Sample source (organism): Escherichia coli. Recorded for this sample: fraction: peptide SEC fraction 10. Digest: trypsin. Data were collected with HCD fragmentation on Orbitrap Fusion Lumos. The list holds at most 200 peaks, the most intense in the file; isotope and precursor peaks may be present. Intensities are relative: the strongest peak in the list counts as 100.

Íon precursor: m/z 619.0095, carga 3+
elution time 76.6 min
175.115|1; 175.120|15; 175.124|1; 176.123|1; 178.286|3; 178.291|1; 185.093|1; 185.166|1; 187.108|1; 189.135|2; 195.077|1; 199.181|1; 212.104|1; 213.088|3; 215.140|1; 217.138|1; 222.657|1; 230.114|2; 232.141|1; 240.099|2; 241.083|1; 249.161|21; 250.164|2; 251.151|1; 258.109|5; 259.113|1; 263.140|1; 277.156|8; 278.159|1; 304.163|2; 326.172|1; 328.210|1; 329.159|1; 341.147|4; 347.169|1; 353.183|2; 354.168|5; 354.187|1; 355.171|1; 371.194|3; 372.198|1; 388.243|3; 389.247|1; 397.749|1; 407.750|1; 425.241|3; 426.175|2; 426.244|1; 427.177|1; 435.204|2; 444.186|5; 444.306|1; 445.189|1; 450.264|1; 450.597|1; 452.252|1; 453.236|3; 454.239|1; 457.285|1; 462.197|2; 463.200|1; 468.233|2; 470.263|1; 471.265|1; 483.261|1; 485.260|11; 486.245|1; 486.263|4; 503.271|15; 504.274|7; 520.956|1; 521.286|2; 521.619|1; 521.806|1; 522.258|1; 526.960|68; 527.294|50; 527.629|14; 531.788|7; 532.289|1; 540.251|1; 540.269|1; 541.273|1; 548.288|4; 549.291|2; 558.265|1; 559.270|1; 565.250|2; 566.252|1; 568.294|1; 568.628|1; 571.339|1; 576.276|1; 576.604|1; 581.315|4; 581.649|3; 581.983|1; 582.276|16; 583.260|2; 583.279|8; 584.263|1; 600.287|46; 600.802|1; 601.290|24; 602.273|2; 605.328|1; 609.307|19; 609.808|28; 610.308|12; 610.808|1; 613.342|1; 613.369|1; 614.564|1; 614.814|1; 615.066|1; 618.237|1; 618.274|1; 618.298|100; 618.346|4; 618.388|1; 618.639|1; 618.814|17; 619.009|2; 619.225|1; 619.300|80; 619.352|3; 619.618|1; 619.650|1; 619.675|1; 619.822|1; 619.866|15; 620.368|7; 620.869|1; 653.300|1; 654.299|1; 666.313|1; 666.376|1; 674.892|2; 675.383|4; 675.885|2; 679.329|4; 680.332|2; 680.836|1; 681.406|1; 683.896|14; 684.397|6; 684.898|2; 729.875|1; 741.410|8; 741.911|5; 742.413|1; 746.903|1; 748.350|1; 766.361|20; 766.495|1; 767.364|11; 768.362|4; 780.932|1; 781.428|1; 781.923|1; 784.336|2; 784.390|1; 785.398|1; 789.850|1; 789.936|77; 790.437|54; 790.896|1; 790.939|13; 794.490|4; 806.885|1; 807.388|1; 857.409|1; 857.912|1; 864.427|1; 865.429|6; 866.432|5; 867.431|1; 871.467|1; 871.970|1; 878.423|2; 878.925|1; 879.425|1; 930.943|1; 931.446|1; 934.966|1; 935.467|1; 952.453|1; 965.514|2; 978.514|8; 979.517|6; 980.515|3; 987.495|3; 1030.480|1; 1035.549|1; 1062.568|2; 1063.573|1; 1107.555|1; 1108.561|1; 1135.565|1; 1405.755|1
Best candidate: LYPDQPVEVLAADLRR
ID confidence: 90%
Formula: C83H135N23O25
Precursor mass error: +3.6 ppm
Explained intensity: 39%
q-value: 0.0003
Order not fixed by the main ion series: Q5-P6, L10-D13, L14-R15
Peak annotations: 175.120 = y1; 176.123 = y1 M+1; 222.657 = y3++; 249.161 = a2; 250.164 = a2 M+1; 258.109 = int(AAD); 259.113 = int(AAD) M+1; 277.156 = b2; 278.159 = b2 M+1; 326.172 = int(PVE); 341.147 = int(PDQ); 371.194 = int(LAAD); 372.198 = int(LAAD) M+1; 407.750 = y7++; 425.241 = int(PVEV); 426.244 = int(PVEV) M+1; 444.306 = y3; 457.285 = y8++; 521.806 = y9++; 526.960 = y14+++; 527.294 = y14+++ M+1; 527.629 = y14+++ M+2; 571.339 = y10++; 581.315 = y15+++; 581.649 = y15+++ M+1; 581.983 = y15+++ M+2; 619.009 = prec+++; 666.313 = int(PDQPVE); 674.892 = y12-H2O++; 675.383 = y12-NH3++; 675.885 = y12-NH3++ M+1; 683.896 = y12++; 684.397 = y12++ M+1; 684.898 = y12++ M+2; 741.410 = y13++; 741.911 = y13++ M+1; 742.413 = y13++ M+2; 780.932 = y14-H2O++; 781.428 = y14-NH3++; 781.923 = y14-NH3++ M+1; 789.936 = y14++; 790.437 = y14++ M+1; 790.939 = y14++ M+2; 871.467 = y15++; 871.970 = y15++ M+1